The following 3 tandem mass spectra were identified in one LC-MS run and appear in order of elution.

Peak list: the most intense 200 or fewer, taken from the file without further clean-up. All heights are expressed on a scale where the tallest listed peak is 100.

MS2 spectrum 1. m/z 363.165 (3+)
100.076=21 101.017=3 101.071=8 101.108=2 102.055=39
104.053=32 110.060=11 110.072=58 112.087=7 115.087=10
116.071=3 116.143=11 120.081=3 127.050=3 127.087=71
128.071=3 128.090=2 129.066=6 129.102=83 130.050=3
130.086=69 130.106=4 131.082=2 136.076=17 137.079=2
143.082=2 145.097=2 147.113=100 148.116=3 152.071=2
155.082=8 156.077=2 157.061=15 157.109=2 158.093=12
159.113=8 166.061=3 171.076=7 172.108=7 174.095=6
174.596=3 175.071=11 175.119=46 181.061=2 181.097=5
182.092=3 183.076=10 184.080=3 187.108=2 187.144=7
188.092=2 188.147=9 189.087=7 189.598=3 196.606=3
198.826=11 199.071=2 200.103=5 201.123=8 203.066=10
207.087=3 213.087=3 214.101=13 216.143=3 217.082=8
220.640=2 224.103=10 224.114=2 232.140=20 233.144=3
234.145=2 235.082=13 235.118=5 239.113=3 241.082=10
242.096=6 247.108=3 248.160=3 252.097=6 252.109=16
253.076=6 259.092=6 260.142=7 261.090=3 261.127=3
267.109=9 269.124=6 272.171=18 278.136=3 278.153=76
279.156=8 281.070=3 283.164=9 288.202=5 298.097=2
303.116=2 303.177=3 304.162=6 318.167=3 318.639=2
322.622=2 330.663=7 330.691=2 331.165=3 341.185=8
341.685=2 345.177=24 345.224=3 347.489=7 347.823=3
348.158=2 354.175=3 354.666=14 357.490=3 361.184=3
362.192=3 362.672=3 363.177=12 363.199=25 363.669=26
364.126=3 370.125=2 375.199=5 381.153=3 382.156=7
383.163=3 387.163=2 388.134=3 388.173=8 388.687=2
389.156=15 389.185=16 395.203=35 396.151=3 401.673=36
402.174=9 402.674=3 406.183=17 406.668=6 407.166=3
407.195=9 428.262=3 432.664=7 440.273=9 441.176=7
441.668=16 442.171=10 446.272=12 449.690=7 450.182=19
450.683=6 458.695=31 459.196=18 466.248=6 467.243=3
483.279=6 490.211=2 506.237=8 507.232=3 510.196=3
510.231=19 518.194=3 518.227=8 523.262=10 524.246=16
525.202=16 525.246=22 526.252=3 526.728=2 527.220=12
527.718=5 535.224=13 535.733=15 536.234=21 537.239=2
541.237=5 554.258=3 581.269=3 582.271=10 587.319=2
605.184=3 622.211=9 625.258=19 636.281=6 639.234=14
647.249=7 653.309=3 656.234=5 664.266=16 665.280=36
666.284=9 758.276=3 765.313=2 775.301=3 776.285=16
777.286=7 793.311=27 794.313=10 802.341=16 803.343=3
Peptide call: (carb)-KNHEEEMK
Probability: 99%
Assigned peaks: 101.108 (imm. K), 102.055 (imm. E), 104.053 (imm. M), 110.072 (imm. H), 129.102 (y1-18), 130.086 (y1-17), 130.106 (y1-18 M+1), 147.113 (y1), 148.116 (y1 M+1), 172.108 (b1), 260.142 (y2-18), 261.127 (y2-17), 269.124 (b2-17), 278.153 (y2), 279.156 (y2 M+1), 357.490 (parent-17^3), 370.125 (EEE-18 internal), 381.153 (NHE internal), 388.134 (EEE internal), 389.185 (y3-18), 396.151 (HEE internal), 401.673 (y6^2), 402.174 (y6^2 M+1), 402.674 (y6^2 M+2), 406.183 (b3-17), 407.195 (y3), 449.690 (y7-18^2), 450.182 (y7-17^2), 450.683 (y7-17^2 M+1), 458.695 (y7^2), 459.196 (y7^2 M+1), 510.196 (NHEE internal), 518.227 (y4-18), 535.224 (b4-17), 536.234 (y4), 537.239 (y4 M+1), 664.266 (b5-17), 665.280 (y5), 666.284 (y5 M+1), 793.311 (b6-17), 794.313 (b6-17 M+1), 802.341 (y6), 803.343 (y6 M+1)

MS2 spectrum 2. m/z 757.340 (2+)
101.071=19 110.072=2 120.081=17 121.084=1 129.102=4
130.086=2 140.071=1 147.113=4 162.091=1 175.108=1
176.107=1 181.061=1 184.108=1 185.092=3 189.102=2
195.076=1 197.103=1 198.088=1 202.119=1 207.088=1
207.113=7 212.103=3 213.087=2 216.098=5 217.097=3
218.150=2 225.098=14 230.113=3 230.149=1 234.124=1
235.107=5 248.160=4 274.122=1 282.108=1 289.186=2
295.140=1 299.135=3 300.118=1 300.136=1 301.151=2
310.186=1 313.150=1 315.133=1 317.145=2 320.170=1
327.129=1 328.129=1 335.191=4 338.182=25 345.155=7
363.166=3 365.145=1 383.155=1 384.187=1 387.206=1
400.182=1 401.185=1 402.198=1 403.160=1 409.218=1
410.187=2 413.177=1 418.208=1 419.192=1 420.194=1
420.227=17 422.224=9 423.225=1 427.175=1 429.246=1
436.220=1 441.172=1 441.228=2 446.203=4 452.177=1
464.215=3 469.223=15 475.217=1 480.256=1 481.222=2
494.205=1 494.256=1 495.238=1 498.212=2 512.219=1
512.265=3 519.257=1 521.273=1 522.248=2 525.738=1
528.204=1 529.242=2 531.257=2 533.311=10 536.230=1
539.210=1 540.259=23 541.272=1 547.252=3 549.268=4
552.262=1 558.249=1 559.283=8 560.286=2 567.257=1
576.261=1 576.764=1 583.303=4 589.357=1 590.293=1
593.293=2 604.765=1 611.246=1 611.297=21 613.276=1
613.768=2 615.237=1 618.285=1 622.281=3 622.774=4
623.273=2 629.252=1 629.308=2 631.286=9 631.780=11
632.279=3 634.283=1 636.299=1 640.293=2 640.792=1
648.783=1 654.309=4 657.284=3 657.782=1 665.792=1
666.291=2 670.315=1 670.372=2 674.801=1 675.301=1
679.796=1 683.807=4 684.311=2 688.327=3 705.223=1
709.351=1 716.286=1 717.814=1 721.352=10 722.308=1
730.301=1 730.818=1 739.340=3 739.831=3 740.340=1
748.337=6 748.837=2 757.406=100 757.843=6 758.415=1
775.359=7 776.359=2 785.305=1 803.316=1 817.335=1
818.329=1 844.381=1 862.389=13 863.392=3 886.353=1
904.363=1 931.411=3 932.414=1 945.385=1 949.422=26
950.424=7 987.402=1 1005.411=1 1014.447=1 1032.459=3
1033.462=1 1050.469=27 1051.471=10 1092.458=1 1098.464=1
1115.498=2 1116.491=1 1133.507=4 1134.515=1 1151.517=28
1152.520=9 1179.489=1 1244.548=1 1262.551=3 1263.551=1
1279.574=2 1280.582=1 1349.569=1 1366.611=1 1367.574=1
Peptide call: FSQTTSSSQ(deam)HSSTK
Probability: 99%
Assigned peaks: 101.071 (imm. Q), 110.072 (imm. H), 120.081 (imm. F), 121.084 (imm. F M+1), 129.102 (y1-18), 130.086 (y1-17), 147.113 (y1), 197.103 (HS-28 internal), 198.088 (SQ-18 internal), 202.119 (QT-28 internal), 207.088 (HS-18 internal), 207.113 (a2), 212.103 (QT-18 internal), 216.098 (SQ internal), 217.097 (b2-18), 225.098 (HS internal), 230.113 (QT internal), 230.149 (y2-18), 235.107 (b2), 248.160 (y2), 299.135 (SQT-18 internal), 300.136 (SQT-18 internal M+1), 317.145 (SQT internal), 335.191 (y3), 345.155 (b3-18), 363.166 (b3), 413.177 (HSST internal), 422.224 (y4), 423.225 (y4 M+1), 436.220 (a4), 441.172 (SSQ(deam)H internal), 446.203 (b4-18), 464.215 (b4), 475.217 (y9^2), 525.738 (y10^2), 541.272 (y5-18), 547.252 (b5-18), 559.283 (y5), 560.286 (y5 M+1), 567.257 (y11-18^2), 576.261 (y11^2), 576.764 (y11^2 M+1), 631.286 (y12-18^2), 631.780 (y12-17^2), 632.279 (y12-17^2 M+1), 634.283 (b6-18), 640.293 (y12^2), 640.792 (y12^2 M+1), 670.315 (y6-18), 674.801 (y13-18^2), 675.301 (y13-18^2 M+1), 683.807 (y13^2), 684.311 (y13^2 M+1), 688.327 (y6), 748.337 (parent-18^2), 748.837 (parent-18^2 M+1), 775.359 (y7), 776.359 (y7 M+1), 844.381 (y8-18), 862.389 (y8), 863.392 (y8 M+1), 931.411 (y9-18), 932.414 (y9-18 M+1), 949.422 (y9), 950.424 (y9 M+1), 1032.459 (y10-18), 1033.462 (y10-18 M+1), 1050.469 (y10), 1051.471 (y10 M+1), 1092.458 (b10), 1133.507 (y11-18), 1134.515 (y11-18 M+1), 1151.517 (y11), 1152.520 (y11 M+1), 1179.489 (b11), 1262.551 (y12-17), 1263.551 (y12-17 M+1), 1279.574 (y12), 1280.582 (y12 M+1), 1349.569 (b13-18), 1366.611 (y13), 1367.574 (b13)

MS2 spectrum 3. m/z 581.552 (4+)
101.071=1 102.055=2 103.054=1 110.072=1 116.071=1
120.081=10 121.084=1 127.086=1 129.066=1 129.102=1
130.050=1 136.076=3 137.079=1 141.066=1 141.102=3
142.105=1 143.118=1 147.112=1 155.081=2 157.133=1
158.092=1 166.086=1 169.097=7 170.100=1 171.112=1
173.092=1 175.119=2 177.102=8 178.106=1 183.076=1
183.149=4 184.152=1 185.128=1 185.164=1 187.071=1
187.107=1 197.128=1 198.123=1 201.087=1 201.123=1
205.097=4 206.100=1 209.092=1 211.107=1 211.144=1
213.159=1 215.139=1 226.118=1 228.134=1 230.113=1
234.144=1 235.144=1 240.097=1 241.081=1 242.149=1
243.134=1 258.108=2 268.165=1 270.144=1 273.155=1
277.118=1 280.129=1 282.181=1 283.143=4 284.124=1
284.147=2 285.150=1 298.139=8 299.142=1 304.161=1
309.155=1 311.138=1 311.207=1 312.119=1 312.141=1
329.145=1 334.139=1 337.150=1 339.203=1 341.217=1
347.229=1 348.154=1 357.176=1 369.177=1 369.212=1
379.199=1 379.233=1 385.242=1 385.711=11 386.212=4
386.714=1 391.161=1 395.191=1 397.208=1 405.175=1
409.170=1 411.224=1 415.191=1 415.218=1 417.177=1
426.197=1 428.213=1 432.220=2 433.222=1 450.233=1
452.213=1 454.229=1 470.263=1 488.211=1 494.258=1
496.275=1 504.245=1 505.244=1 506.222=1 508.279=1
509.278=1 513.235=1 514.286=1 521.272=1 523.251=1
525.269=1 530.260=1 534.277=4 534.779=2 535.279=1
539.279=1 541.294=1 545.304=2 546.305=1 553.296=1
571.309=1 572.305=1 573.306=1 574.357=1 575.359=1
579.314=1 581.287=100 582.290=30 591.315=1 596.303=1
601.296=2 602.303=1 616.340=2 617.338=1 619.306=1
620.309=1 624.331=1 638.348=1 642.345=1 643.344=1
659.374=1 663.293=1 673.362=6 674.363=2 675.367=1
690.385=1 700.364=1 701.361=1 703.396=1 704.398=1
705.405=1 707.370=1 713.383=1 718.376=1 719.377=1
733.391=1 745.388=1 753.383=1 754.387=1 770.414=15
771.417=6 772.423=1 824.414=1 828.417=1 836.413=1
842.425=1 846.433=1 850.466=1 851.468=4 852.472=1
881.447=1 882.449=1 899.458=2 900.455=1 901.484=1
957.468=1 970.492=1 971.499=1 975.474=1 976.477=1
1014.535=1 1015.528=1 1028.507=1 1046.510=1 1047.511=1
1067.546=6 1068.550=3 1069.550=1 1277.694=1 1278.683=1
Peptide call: GFEATLVQEAPIPAEPGALQER
Probability: 99%
Assigned peaks: 101.071 (imm. Q), 102.055 (imm. E), 120.081 (imm. F), 121.084 (imm. F M+1), 127.086 (PG-28 internal), 129.066 (GA internal), 141.102 (AP-28 internal), 142.105 (AP-28 internal M+1), 155.081 (PG internal), 157.133 (AL-28 internal), 158.092 (y1-17), 169.097 (AP internal), 170.100 (AP internal M+1), 173.092 (AT internal), 175.119 (y1), 177.102 (a2), 178.106 (a2 M+1), 183.076 (EA-18 internal), 183.149 (PI-28 internal), 184.152 (PI-28 internal M+1), 185.128 (AL internal), 185.164 (LV-28 internal), 197.128 (TL-18 internal), 201.087 (EA internal), 205.097 (b2), 206.100 (b2 M+1), 211.144 (PI internal), 213.159 (LV internal), 215.139 (TL internal), 226.118 (PGA internal), 228.134 (VQ internal), 230.113 (QE-28 internal), 240.097 (QE-18 internal), 242.149 (LQ internal), 258.108 (QE internal), 273.155 (y4^2), 277.118 (FE internal), 280.129 (EAP-18 internal), 282.181 (API internal), 284.124 (EPG internal), 298.139 (EAP internal), 299.142 (EAP internal M+1), 304.161 (y2), 329.145 (QEA internal), 334.139 (b3), 339.203 (PGAL internal), 341.217 (LVQ internal), 348.154 (FEA internal), 357.176 (VQE internal), 379.233 (APIP internal), 385.242 (ATLV internal), 385.711 (y7^2), 386.212 (y7^2 M+1), 386.714 (y7^2 M+2), 395.191 (PAEP internal), 405.175 (b4), 411.224 (EAPI internal), 415.191 (y3-17), 415.218 (EATL internal), 426.197 (QEAP internal), 428.213 (VQEA internal), 432.220 (y3), 433.222 (y3 M+1), 450.233 (y8^2), 452.213 (PAEPG internal), 470.263 (LVQE internal), 488.211 (b5-18), 506.222 (b5), 508.279 (PIPAE internal), 509.278 (PIPAE internal M+1), 523.251 (PAEPGA internal), 525.269 (y10-18^2), 534.277 (y10^2), 534.779 (y10^2 M+1), 535.279 (y10^2 M+2), 545.304 (y4), 546.305 (y4 M+1), 591.315 (a6), 596.303 (PGALQE internal), 601.296 (b6-18), 602.303 (b6-18 M+1), 616.340 (y5), 617.338 (y5 M+1), 619.306 (b6), 620.309 (b6 M+1), 673.362 (y6), 674.363 (y6 M+1), 675.367 (y6 M+2), 690.385 (a7), 700.364 (b7-18), 718.376 (b7), 719.377 (b7 M+1), 753.383 (y7-17), 754.387 (y7-17 M+1), 770.414 (y7), 771.417 (y7 M+1), 772.423 (y7 M+2), 828.417 (b8-18), 846.433 (b8), 881.447 (y8-18), 882.449 (y8-18 M+1), 899.458 (y8), 900.455 (y8 M+1), 957.468 (b9-18), 970.492 (y9), 971.499 (y9 M+1), 975.474 (b9), 976.477 (b9 M+1), 1028.507 (b10-18), 1046.510 (b10), 1047.511 (b10 M+1), 1067.546 (y10), 1068.550 (y10 M+1), 1069.550 (y10 M+2), 1277.694 (y12)

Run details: Organism(s): Homo sapiens. Digestion enzyme: trypsin. Acquired with HCD fragmentation.